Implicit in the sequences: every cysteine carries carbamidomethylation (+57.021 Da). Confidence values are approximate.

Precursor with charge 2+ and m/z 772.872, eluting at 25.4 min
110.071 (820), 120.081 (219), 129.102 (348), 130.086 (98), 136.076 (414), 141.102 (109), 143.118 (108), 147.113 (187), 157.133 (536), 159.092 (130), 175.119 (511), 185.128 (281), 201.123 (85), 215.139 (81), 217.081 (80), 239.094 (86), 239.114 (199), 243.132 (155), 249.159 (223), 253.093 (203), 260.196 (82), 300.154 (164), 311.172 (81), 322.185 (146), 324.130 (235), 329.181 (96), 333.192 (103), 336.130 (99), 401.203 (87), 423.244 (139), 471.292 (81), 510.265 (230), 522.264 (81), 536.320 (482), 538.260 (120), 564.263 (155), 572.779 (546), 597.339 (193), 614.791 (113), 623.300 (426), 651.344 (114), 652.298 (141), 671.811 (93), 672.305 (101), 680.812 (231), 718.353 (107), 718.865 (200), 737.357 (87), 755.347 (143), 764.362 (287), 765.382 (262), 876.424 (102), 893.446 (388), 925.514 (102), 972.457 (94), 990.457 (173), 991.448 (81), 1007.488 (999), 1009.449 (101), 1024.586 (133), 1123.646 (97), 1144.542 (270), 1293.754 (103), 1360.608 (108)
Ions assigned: 175.119 [y1], 322.185 [y2], 536.320 [y4], 651.344 [y5], 765.382 [y6], 893.446 [y7], 1007.488 [y8], 1144.542 [y9], 572.779 [y9^2], 623.300 [y10^2], 1360.608 [y11], 680.812 [y11^2], 737.357 [y12^2], 185.128 [b2], 300.154 [b3], 401.203 [b4], 538.260 [b5], 652.298 [b6], 876.424 [y7-NH3], 990.457 [y8-NH3], 564.263 [y9-NH3^2], 614.791 [y10-NH3^2], 671.811 [y11-H2O^2], 672.305 [y11-NH3^2], 157.133 [a2], 510.265 [a5], 764.362 [prec-NH3^2], 215.139 [int LT], 217.081 [int DT], 239.114 [int TH], 110.071 [imm H], 120.081 [imm F]
Candidate: AIDTHNQNDLTFR [0.99]
Formula: C65H101N21O23
Explained intensity: 66%
Organism: Homo sapiens
Measured neutral mass: 1543.729 Da

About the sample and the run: Material from Homo sapiens was analysed. Acquired with HCD fragmentation.